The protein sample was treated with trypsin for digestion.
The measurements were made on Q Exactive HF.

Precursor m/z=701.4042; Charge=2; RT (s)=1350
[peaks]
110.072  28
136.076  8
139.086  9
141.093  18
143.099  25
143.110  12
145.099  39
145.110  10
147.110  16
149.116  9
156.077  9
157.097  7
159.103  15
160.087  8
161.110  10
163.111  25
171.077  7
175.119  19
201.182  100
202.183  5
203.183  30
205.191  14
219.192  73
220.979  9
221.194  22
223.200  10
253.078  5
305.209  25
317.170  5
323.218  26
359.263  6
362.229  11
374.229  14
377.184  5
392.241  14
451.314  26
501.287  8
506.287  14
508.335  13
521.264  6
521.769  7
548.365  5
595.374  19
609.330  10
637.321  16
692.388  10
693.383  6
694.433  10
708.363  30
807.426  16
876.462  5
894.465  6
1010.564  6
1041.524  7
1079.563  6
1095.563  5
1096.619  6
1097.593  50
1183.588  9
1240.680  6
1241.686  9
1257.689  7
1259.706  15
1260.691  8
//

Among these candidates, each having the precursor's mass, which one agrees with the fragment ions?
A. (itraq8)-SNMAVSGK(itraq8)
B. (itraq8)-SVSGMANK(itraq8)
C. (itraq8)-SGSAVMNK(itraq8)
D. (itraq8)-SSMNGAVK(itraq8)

Option A: (itraq8)-SNMAVSGK(itraq8). For the b and y ions, the match counts are 11 for A, 3 for B, 3 for C and 3 for D.

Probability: 99%
Fragment matches:
ion	m/z
b4	708.363
y1	451.314
whole tag	305.209
y3	595.374
b3	637.321
b5	807.426
b1	392.241
b2	506.287
y5-H2O++	374.229
y2	508.335
prec-H2O++	692.388
y4	694.433
a3	609.330
y7	1010.564
b6	894.465